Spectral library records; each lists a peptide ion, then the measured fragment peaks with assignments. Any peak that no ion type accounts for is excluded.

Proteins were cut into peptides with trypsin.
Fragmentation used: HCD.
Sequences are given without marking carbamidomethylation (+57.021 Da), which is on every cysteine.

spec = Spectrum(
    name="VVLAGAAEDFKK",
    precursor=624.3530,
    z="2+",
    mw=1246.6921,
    masses=[147.112,157.133,171.149,185.128,199.144,275.208,284.195,312.227,422.278,433.229,468.743,525.285,537.305,666.349,737.384,808.408,865.437,936.476,1049.563],
    heights=[13,12,96,9,100,8,6,35,12,8,7,13,8,11,30,10,100,87,93],
    ann=["y1","internal LA-CO","a2","internal LA","b2","y2","internal VLA","b3","y3","y8++","y9++","y10++","y4","y5","y6","y7","y8","y9","y10"]
)
Estimated probability: 99%

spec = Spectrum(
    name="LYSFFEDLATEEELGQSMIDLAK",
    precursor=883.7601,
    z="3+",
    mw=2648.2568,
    masses=[147.113,186.087,201.123,203.102,213.087,218.150,219.079,229.118,231.097,235.107,241.081,249.159,259.092,273.121,277.119,277.155,300.154,331.234,342.202,346.176,347.137,364.189,370.122,382.176,388.137,392.146,446.260,447.192,489.184,493.253,559.344,640.309,690.383,723.342,777.416,787.370,888.451,902.387,905.479,945.474,962.496,997.469,1015.477,1068.501,1075.580,1086.514,1169.545,1187.576,1204.619,1298.608,1316.626,1333.675,1445.652,1462.696,1563.749],
    heights=[12,3,6,3,3,19,6,10,13,3,14,37,21,3,7,21,4,15,3,8,2,11,6,3,7,7,36,7,8,2,19,2,20,3,46,6,9,14,15,11,100,6,8,8,27,8,9,3,10,3,3,8,3,2,4],
    ann=["y1","internal GQ","y2-NH3","internal TE-CO","internal TE-H2O","y2","internal SM","internal DL","internal TE","internal SF","internal EE-H2O","a2","internal EE","internal GQS","internal FE","b2","internal DLA","y3","internal IDL","b3-H2O","internal QSM","b3","internal EEE-H2O","internal SFF","internal EEE","internal FED","y4","internal SMID","internal TEEE","b4-H2O","y5","b5-H2O","y6","y13-NH3++","y7","b6","y8-NH3","b7","y8","y9-NH3","y9","b8-H2O","b8","b9-H2O","y10","b9","b10-H2O","b10","y11","b11-H2O","b11","y12","b12","y13","y14"]
)
Estimated probability: 99%

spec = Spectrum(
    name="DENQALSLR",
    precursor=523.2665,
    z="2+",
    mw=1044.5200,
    masses=[158.092,173.129,175.118,201.123,217.081,227.066,243.108,245.076,271.177,272.161,288.203,314.144,335.204,341.108,358.208,359.120,375.234,487.180,488.317,558.214,559.354,670.390,687.413,784.433,801.456],
    heights=[2,2,24,3,59,2,18,38,4,2,12,3,4,4,4,12,67,9,74,7,100,17,37,21,58],
    ann=["y1-NH3","internal LS-CO","y1","internal LS","a2","b2-H2O","internal NQ","b2","y2-NH3","internal ALS","y2","internal NQA","y6-H2O++","b3-H2O","y3-NH3","b3","y3","b4","y4","b5","y5","y6-NH3","y6","y7-NH3","y7"]
)
Estimated probability: 99%

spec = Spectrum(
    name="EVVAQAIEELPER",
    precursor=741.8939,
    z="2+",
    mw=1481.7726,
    masses=[143.118,157.133,158.093,171.112,175.119,185.128,199.144,200.103,201.123,211.107,229.118,243.133,271.140,299.171,310.176,328.186,370.209,372.176,381.213,383.199,384.186,399.224,401.214,509.271,514.297,533.782,580.306,598.321,643.340,711.402,754.369,772.382,885.466,956.502,1066.549,1067.542,1084.560,1155.599,1237.651,1254.673],
    heights=[3,2,1,8,15,4,2,17,55,10,64,2,9,16,35,27,10,2,13,2,11,13,52,3,34,7,11,7,28,2,3,69,66,100,9,20,60,85,2,23],
    ann=["internal VA-CO","internal AI-CO","y1-NH3","internal VA","y1","internal AI","internal VV","internal AQ","a2","b2-H2O","b2","internal IE","internal AQA","internal VAQ","b3-H2O","b3","internal VAQA","internal IEE","b4-H2O","y3-H2O","y3-NH3","b4","y3","b5-H2O","y4","y9-H2O++","b6-H2O","b6","y5","b7","y6-H2O","y6","y7","y8","y9-H2O","y9-NH3","y9","y10","y11-NH3","y11"]
)
Estimated probability: 99%

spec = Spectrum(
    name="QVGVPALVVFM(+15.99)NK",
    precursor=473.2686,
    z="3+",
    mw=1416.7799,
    masses=[141.102,147.112,169.097,171.149,185.164,199.144,200.139,210.123,211.107,213.160,219.149,228.134,243.145,244.129,247.144,254.150,261.155,262.085,267.145,268.130,282.181,285.156,295.112,325.187,344.193,346.215,356.231,366.214,367.195,381.250,384.224,391.166,394.181,408.188,463.270,491.260,524.317,534.303,535.291,552.314,555.259,590.330,637.405,647.387,654.327,665.396,689.396,746.454,753.395,764.466,802.484,866.482],
    heights=[9,9,22,14,10,4,5,9,3,3,10,18,4,9,9,3,43,4,10,2,21,21,9,4,21,3,10,36,19,9,61,9,11,35,3,45,5,34,16,50,100,50,14,23,96,34,27,3,33,4,9,4],
    ann=["internal PA-CO","y1","internal PA","internal VV-CO","internal LV-CO","internal VV","a2","b2-H2O","b2-NH3","internal LV","internal VF-CO","b2","y2-H2O","y2-NH3","internal VF","internal GVP","y2","internal M(+15.99)N","b3-H2O","b3-NH3","internal PAL","b3","internal FM(+15.99)","internal GVPA","y3-CH4SO","internal VVF","a4","b4-H2O","b4-NH3","internal VPAL","b4","y3-NH3","internal VFM(+15.99)","y3","b5-H2O","y4-CH4SO","a6","b6-H2O","b6-NH3","b6","y4","y5-CH4SO","a7","b7-H2O","y5","b7","y6-CH4SO","b8-H2O","y6","b8","y7-CH4SO","y7"]
)
Estimated probability: 99%